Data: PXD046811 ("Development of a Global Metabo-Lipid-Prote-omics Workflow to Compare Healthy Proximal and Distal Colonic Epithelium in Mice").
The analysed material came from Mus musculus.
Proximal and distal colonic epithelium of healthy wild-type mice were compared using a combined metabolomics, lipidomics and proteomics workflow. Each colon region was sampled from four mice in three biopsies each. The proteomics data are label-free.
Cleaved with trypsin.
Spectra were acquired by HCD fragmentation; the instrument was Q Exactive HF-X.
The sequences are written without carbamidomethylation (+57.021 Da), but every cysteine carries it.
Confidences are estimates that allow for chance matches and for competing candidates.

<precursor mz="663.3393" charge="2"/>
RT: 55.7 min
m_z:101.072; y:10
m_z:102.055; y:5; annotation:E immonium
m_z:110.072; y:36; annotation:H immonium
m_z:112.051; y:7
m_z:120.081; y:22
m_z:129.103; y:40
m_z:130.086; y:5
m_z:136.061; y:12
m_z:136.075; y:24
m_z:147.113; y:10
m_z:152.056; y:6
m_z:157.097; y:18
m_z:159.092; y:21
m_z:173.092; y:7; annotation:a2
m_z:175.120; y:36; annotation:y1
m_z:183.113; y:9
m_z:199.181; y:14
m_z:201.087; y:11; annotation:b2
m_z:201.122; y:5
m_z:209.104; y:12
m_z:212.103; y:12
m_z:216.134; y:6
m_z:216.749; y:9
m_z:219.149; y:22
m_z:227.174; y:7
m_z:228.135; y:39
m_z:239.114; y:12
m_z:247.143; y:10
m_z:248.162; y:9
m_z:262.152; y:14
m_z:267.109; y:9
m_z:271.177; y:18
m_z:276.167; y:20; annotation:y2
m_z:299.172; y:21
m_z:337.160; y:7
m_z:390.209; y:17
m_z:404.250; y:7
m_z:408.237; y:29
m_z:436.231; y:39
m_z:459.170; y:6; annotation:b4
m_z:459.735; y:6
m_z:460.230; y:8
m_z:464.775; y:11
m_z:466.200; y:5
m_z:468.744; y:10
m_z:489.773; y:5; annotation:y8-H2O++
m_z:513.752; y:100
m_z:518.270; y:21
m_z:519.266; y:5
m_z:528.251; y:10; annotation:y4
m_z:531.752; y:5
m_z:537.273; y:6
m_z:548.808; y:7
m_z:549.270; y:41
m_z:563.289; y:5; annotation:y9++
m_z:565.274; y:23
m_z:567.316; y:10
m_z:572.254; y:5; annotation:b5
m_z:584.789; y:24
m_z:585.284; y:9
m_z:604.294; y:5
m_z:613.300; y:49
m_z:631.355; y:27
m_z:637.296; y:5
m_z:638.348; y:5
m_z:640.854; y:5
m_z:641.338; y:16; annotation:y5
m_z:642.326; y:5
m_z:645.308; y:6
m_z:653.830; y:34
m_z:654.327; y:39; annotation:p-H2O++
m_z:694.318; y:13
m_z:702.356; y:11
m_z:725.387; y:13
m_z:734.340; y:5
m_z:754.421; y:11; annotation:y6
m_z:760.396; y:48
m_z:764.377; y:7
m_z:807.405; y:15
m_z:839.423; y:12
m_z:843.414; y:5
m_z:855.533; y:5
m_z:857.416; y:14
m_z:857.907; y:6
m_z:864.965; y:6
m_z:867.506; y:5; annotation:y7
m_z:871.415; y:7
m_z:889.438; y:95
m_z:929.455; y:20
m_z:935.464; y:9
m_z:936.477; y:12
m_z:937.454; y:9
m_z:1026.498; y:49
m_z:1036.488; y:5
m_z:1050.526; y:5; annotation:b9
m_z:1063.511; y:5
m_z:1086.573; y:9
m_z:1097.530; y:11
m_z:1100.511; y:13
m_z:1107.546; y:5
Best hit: AEEELLLHDTR [90%]
PTMs: none
Formula: C56H92N16O21
Calculated monoisotopic mass: 1324.6623 Da
Precursor error: +1.3 ppm
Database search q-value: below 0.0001
Protein: Protein phosphatase 1 regulatory subunit 12C (Ppp1r12c, Q3UMT1)
Position in protein: 204-214
Organism: Mus musculus
Likely also present: FVEDTKKGVHAEEGWPNSAYGVTK [z=4] - 147.113: y1, 247.143: b2, 248.162: y2, 404.250: y4, 567.316: y5, 638.348: y6, 725.387: y7, 839.423: y8, 936.477: y9